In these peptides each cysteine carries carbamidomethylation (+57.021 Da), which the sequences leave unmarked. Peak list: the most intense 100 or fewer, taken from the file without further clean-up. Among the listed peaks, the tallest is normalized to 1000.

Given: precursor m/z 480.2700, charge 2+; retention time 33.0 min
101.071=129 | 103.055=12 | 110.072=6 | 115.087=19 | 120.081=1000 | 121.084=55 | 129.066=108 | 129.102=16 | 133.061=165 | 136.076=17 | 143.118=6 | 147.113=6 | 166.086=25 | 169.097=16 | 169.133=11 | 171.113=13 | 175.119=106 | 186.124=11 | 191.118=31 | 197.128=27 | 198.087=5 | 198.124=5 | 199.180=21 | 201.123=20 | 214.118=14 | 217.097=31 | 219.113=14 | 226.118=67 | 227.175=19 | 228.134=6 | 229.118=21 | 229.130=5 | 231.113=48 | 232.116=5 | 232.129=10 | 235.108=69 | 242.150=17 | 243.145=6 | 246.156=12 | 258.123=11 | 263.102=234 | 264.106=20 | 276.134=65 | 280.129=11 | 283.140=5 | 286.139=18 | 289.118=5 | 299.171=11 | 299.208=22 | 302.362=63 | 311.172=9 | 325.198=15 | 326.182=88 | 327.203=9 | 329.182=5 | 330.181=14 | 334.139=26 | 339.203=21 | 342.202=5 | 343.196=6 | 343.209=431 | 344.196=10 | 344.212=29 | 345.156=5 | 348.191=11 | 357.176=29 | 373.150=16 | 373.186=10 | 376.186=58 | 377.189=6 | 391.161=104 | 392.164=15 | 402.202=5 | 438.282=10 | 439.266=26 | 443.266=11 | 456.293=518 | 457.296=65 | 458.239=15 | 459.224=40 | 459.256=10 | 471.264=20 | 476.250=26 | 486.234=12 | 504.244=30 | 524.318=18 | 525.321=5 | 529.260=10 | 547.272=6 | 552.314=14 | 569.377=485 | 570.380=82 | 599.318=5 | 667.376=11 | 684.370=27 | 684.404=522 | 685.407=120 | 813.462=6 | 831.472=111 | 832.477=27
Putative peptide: GAFDILPAR
Match probability: 0.99
Modified residues: none
Precursor error: +1.9 ppm
Bond coverage: 7 of 8
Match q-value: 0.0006
Neutral mass: 958.525 Da
Order taken from the database: G1-A2
Annotated peaks: 175.12: y1 | 246.16: y2 | 343.21: y3 | 456.29: y4 | 569.38: y5 | 684.40: y6 | 831.47: y7 | 129.07: b2 | 276.13: b3 | 391.16: b4 | 504.24: b5 | 229.13: y2-NH3 | 325.20: y3-H2O | 326.18: y3-NH3 | 438.28: y4-H2O | 439.27: y4-NH3 | 667.38: y6-NH3 | 813.46: y7-H2O | 258.12: b3-H2O | 373.15: b4-H2O | 486.23: b5-H2O | 599.32: b6-H2O | 101.07: a2 | 476.25: a5 | 471.26: parent-H2O++ | 169.10: PA internal | 191.12: AF-CO internal | 199.18: IL-CO internal | 201.12: DI-CO internal | 219.11: AF internal | 227.18: IL internal | 229.12: DI internal | 235.11: FD-CO internal | 263.10: FD internal | 334.14: AFD internal | 342.20: DIL internal | 376.19: FDI internal | 120.08: Imm-F | 121.08: Imm-F isotope | 264.11: FD internal isotope | 344.21: y3 isotope | 377.19: FDI internal isotope | 392.16: b4 isotope | 457.30: y4 isotope | 570.38: y5 isotope | 685.41: y6 isotope | 832.48: y7 isotope

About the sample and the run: Sample species: Legionella pneumophila. The digest was prepared with trypsin. These are HCD spectra acquired on Q Exactive.